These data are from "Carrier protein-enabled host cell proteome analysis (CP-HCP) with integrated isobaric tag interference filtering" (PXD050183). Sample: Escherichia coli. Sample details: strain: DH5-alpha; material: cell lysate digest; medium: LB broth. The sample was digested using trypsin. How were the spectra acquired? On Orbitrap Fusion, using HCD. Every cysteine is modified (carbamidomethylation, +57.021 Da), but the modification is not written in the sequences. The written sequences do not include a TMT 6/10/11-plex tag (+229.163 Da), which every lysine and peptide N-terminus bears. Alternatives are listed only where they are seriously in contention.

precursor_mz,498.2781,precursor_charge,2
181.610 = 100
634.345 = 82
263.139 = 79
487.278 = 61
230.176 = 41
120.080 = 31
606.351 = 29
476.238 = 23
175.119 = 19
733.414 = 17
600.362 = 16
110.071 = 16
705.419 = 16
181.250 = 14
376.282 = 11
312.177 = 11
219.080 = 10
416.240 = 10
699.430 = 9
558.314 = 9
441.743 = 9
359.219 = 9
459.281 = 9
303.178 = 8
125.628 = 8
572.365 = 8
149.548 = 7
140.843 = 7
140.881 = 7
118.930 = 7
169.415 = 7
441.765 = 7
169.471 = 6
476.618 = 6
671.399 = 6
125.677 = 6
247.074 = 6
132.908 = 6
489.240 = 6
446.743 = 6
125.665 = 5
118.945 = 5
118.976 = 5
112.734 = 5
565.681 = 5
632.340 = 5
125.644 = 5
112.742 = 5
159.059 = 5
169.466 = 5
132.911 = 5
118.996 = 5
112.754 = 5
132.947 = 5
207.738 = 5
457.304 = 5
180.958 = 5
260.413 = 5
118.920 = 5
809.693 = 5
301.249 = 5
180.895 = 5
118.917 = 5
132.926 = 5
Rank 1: EGAFVPF (90%)
Chemical formula: C46[13C]4H71N8[15N]O12
Monoisotopic mass: 994.5327 Da
Precursor mass error: +9.0 ppm
Bond coverage: 5 of 6
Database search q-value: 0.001
Protein match: Tryptophan synthase alpha chain (trpA, Q8X7B5)
Residues: 16-22
Termini: one end was not made by the enzyme
Order taken from the database: P6-F7
Assignments: [(263.139, "y2+"), (359.219, "b1+"), (416.240, "b2+"), (487.278, "b3+"), (634.345, "b4+"), (733.414, "b5+"), (459.281, "a3+"), (606.351, "a4+"), (705.419, "a5+"), (120.080, "imm. F")]